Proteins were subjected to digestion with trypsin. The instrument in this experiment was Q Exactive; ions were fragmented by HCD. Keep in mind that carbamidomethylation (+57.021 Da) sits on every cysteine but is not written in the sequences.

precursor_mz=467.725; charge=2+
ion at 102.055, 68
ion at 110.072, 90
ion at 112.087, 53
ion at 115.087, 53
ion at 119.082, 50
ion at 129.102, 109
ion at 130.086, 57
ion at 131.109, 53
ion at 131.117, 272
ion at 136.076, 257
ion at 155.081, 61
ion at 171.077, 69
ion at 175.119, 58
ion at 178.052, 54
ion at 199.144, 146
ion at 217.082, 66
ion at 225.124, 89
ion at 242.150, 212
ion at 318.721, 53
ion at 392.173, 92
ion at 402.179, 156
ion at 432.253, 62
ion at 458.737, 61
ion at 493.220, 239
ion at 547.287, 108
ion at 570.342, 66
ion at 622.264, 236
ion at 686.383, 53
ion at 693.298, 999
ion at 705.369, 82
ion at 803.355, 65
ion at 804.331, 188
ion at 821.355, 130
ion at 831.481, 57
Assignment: IQAETGCR, 99%
Mods: only the fixed ones | Matched intensity: 58% | Backbone bonds with an ion: 6 of 7 | Precursor neutral mass: 933.435 Da
Peak labels: 175.119 [y1], 392.173 [y3], 493.220 [y4], 622.264 [y5], 693.298 [y6], 821.355 [y7], 242.150 [b2], 803.355 [y7-H2O], 804.331 [y7-NH3], 402.179 [y7-H2O++], 225.124 [b2-NH3], 102.055 [imm. E], 112.087 [imm. R-NH3]